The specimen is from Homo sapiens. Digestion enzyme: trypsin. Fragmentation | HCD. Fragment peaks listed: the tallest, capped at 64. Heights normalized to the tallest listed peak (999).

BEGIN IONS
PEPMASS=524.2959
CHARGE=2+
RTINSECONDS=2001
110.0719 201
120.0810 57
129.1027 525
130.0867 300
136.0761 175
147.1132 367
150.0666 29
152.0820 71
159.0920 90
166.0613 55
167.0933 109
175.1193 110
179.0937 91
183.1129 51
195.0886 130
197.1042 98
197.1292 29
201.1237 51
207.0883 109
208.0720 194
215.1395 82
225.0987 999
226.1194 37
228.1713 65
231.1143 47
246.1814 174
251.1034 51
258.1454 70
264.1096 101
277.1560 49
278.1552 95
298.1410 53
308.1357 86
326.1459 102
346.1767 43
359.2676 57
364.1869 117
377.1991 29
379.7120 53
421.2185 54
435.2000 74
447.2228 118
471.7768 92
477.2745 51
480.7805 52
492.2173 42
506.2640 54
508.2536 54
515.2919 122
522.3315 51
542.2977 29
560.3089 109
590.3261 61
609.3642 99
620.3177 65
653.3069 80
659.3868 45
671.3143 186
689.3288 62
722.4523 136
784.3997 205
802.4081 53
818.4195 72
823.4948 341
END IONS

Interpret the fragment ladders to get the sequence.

Precursor record: m/z 524.2959 | charge 2+ | neutral mass 1046.577 Da.

y ions, from the C-terminus, starting at water plus a proton (19.018):
y1 147.1132: +128.0954 = K
y2 246.1814: +99.0682 = V
y3 359.2676: +113.0862 = L/I
y4 522.3315: +163.0639 = Y
y5 609.3642: +87.0327 = S
y6 722.4523: +113.0881 = L/I
y7 823.4948: +101.0425 = T
Between the last y ion and the whole peptide (MH+): 224.09 = a gap that fits H + S (order open)

b series from the N-terminal end, starting value H+ (1.007):
b2 225.0987: +224.0914 = a gap that fits H + S (order open)
b3 326.1459: +101.0472 = T
b 689.3288: +363.1829 = a gap of unknown composition
b 802.4081: +113.0793 = L/I
Between the last b ion and the whole peptide (MH+ - H2O): 227.17 = a gap that fits K + V (order open)

Together the steps give [gap 224.0914]TLSYLVK, with each open stretch written as its mass. Read L as L or I.

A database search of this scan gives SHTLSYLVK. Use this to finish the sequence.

SH accounts for the 224.0914 gap (calc. 224.091).
The whole peptide comes to 1046.576 Da, against 1046.577 measured.

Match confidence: near certain, 99%
Peak annotations:
110.0719	imm H
129.1027	y1-H2O
130.0867	y1-NH3
136.0761	imm Y
147.1132	y1
183.1129	internal LS-H2O
197.1042	a2
197.1292	internal TL-H2O
201.1237	internal LS
207.0883	b2-H2O
215.1395	internal TL
225.0987	b2
228.1713	y2-H2O
246.1814	y2
251.1034	internal SY
277.1560	internal YL
308.1357	b3-H2O
326.1459	b3
346.1767	internal LSY-H2O
359.2676	y3
364.1869	internal LSY
421.2185	b4-H2O
471.7768	y8-H2O++
477.2745	internal LSYL
480.7805	y8++
508.2536	b5-H2O
515.2919	precursor-H2O++
522.3315	y4
609.3642	y5
671.3143	b6-H2O
689.3288	b6
722.4523	y6
784.3997	b7-H2O
802.4081	b7
823.4948	y7